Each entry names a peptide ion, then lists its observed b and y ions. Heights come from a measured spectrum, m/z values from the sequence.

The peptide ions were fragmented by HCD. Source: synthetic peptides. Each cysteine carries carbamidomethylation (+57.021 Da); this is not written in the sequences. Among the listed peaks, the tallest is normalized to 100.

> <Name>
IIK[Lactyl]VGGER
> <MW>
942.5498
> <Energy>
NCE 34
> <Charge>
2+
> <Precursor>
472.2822
n;mass;relative abundance;ion
1;175.119;16;y1
2;227.175;6;b2
3;304.162;1;y2
4;359.198;4;y6(2+)
5;361.183;2;y3
6;415.740;3;y7(2+)
7;418.204;38;y4
8;427.292;10;b3
9;517.273;56;y5
10;717.389;100;y6
11;830.473;19;y7

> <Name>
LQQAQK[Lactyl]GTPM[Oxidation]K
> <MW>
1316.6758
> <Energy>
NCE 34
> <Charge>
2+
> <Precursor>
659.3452
n;mass;relative abundance;ion
1;147.113;16;y1
2;242.150;66;b2
3;294.148;9;y2
4;370.208;21;b3
5;391.201;100;y3
6;441.246;8;b4
7;492.249;10;y4
8;549.270;36;y5
9;749.386;25;y6
10;877.445;10;y7
11;948.482;35;y8
12;1076.541;48;y9

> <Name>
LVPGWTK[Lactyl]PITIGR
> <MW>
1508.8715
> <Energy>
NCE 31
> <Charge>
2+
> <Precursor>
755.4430
n;mass;relative abundance;ion
1;175.119;7;y1
2;213.160;11;b2
3;232.140;10;y2
4;310.213;1;b3
5;328.708;2;y6(2+)
6;345.224;6;y3
7;367.234;1;b4
8;428.766;5;y7(2+)
9;446.272;12;y4
10;476.269;1;b8(2+)
11;479.290;2;y8(2+)
12;553.313;1;b5
13;559.356;3;y5
14;572.330;8;y9(2+)
15;600.840;1;y10(2+)
16;649.367;90;y11(2+)
17;654.361;1;b6
18;656.409;100;y6
19;698.901;3;y12(2+)
20;854.477;1;b7
21;856.525;28;y7
22;951.530;1;b8
23;957.573;38;y8
24;1143.652;8;y9
25;1200.674;18;y10
26;1297.726;21;y11

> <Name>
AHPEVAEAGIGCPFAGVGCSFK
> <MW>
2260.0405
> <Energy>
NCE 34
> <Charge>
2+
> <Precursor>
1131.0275
n;mass;relative abundance;ion
1;147.113;10;y1
2;209.103;100;b2
3;294.181;9;y2
4;306.156;5;b3
5;381.213;11;y3
6;435.199;14;b4
7;534.267;14;b5
8;541.244;9;y4
9;598.265;59;y5
10;605.304;8;b6
11;697.334;12;y6
12;734.347;15;b7
13;754.354;51;b15(2+)
14;754.355;51;y7
15;805.384;15;b8
16;825.392;30;y8
17;862.405;18;b9
18;984.441;10;b20(2+)
19;1069.514;60;y10
20;1192.542;8;b12
21;1229.544;9;y11
22;1286.566;43;y12
23;1399.650;6;y13
24;1456.671;17;y14
25;1527.708;24;y15
26;1656.751;10;y16
27;1727.788;8;y17

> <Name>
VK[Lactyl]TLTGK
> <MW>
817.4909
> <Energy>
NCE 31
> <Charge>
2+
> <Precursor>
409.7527
n;mass;relative abundance;ion
1;147.113;14;y1
2;204.134;27;y2
3;209.637;1;y4(2+)
4;300.192;35;b2
5;305.182;43;y3
6;336.700;1;b6(2+)
7;360.219;15;y6(2+)
8;401.239;18;b3
9;418.266;15;y4
10;514.324;2;b4
11;519.314;100;y5
12;615.371;1;b5
13;719.430;64;y6

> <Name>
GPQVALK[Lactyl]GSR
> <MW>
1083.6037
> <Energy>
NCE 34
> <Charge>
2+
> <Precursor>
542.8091
n;mass;relative abundance;ion
1;155.081;14;b2
2;175.119;13;y1
3;262.151;2;y2
4;283.140;26;b3
5;319.172;14;y3
6;382.208;8;b4
7;453.246;3;b5
8;514.298;4;y9(2+)
9;519.289;18;y4
10;566.330;2;b6
11;632.373;36;y5
12;703.410;100;y6
13;802.478;61;y7
14;930.537;26;y8

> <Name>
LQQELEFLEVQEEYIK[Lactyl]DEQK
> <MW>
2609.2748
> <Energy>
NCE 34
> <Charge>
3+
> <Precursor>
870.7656
n;mass;relative abundance;ion
1;147.113;26;y1
2;242.150;41;b2
3;275.171;14;y2
4;370.208;13;b3
5;404.214;10;y3
6;499.251;23;b4
7;519.241;56;y4
8;612.335;10;b5
9;719.357;100;y5
10;741.378;31;b6
11;832.441;45;y6
12;888.446;44;b7
13;995.504;50;y7
14;1001.530;8;b8
15;1124.547;41;y8
16;1130.573;14;b9
17;1253.590;38;y9
18;1381.648;13;y10
19;1480.717;13;y11
20;1609.759;8;y12

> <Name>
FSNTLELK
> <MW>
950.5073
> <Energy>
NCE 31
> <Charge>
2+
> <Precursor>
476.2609
n;mass;relative abundance;ion
1;147.113;39;y1
2;235.108;41;b2
3;260.197;41;y2
4;389.239;16;y3
5;450.198;6;b4
6;502.324;17;y4
7;603.371;20;y5
8;692.325;2;b6
9;717.414;64;y6
10;804.446;100;y7

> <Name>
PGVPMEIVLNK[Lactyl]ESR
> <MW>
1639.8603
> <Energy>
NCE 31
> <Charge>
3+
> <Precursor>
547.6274
n;mass;relative abundance;ion
1;155.081;15;b2
2;175.119;15;y1
3;254.150;15;b3
4;262.151;37;y2
5;296.158;7;y4(2+)
6;351.203;6;b4
7;353.180;5;y5(2+)
8;391.194;20;y3
9;409.722;10;y6(2+)
10;482.243;6;b5
11;515.798;2;y8(2+)
12;591.310;26;y4
13;611.286;73;b6
14;694.366;7;y11(2+)
15;705.353;79;y5
16;724.370;53;b7
17;818.437;100;y6
18;823.438;12;b8
19;917.505;25;y7
20;936.522;1;b9
21;1030.589;2;y8
22;1159.632;2;y9
23;1379.724;1;b12